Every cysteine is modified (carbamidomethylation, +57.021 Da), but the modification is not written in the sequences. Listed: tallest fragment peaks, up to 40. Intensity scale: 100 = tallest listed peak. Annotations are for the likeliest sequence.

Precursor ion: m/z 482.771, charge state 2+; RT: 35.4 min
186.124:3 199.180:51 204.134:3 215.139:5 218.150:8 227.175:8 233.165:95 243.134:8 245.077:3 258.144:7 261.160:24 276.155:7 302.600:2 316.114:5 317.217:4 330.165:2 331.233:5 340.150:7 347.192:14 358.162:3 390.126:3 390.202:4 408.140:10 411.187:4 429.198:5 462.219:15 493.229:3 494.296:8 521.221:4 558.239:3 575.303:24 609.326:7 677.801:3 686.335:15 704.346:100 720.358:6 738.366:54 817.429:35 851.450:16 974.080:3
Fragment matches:
m/z 199.180: a2+
m/z 218.150: y2+
m/z 227.175: b2+
m/z 331.233: y3+
m/z 340.150: internal IED-H2O
m/z 358.162: internal IED
m/z 390.126: internal EDY-H2O
m/z 408.140: internal EDY
m/z 494.296: y4+
m/z 521.221: internal IEDY
m/z 609.326: y5+
m/z 720.358: y6-H2O+
m/z 738.366: y6+
m/z 851.450: y7+
Best hit: LIEDYLAK (confidence 99%)
Calculated mass: 963.5277 Da
Matched intensity: 32%
Protein: Trafficking protein particle complex subunit BET3 (CTHT_0047240, G0S9U8)
Neutral mass: 963.527 Da
Likely also present: FLELDAEK/2 at m/z 482.75, with b2+ 261.160, y2+ 276.155, y3+ 347.192, b3+ 390.202, y4+ 462.219, y5+ 575.303, y6+ 704.346, y7+ 817.429

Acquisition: The sample comes from Thermochaetoides thermophila. Sample conditions: material: purified mitochondrial complex I. Protein digestion was performed with trypsin. The instrument in this experiment was Orbitrap Fusion Lumos; ions were fragmented by HCD.